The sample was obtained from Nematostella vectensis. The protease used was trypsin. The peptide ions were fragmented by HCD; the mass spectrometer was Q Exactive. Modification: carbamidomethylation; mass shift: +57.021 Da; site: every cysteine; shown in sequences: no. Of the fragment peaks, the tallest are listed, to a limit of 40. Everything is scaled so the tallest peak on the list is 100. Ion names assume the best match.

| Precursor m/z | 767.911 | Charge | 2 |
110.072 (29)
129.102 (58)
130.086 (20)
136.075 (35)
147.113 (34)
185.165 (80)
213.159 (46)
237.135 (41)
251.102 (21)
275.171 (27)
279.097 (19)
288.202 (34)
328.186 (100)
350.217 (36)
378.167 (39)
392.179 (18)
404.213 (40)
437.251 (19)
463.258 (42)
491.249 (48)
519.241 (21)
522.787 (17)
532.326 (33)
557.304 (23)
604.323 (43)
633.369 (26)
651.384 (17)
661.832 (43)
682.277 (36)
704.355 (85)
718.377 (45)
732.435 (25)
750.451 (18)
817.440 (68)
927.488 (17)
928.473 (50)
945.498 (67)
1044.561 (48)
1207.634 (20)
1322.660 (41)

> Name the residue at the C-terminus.
The residue is lysine (K).

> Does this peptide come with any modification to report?
No reportable modification.

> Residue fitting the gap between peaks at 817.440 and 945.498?
That is a gap of 128.058, so it matches glutamine (Q) (residue mass 128.059).

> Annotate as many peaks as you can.
129.10 y1-H2O+, 130.09 y1-NH3+, 136.08 Y immonium, 147.11 y1+, 185.17 a2+, 213.16 b2+, 251.10 int(DY-CO), 275.17 y3+, 279.10 int(DY), 328.19 b3+, 378.17 int(DYV), 392.18 int(LDY), 404.21 y4+, 491.25 b4+, 519.24 y5+, 522.79 y10++, 557.30 b10-H2O++, 604.32 y11++, 661.83 y12++, 704.36 y7+, 718.38 b6+, 817.44 y8+, 927.49 y9-H2O+, 928.47 y9-NH3+, 945.50 y9+, 1044.56 y10+, 1207.63 y11+, 1322.66 y12+

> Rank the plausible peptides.
VLDYVQIGKDEGAK
Confidence: very high
Could also be: none

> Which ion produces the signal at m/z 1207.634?
Identity of m/z 1207.634: y11+ - the last 11 residues (YVQIGKDEGAK), charge 1+.

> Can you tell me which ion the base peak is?
The annotation at m/z 328.186 is b3+, which stands for the first 3 residues (VLD), charge 1+.

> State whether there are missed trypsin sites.
1 skipped, after K9.

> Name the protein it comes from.
Aldehyde dehydrogenase domain-containing protein (NEMVEDRAFT_v1g192075, A7SPJ4), residues 311 to 324.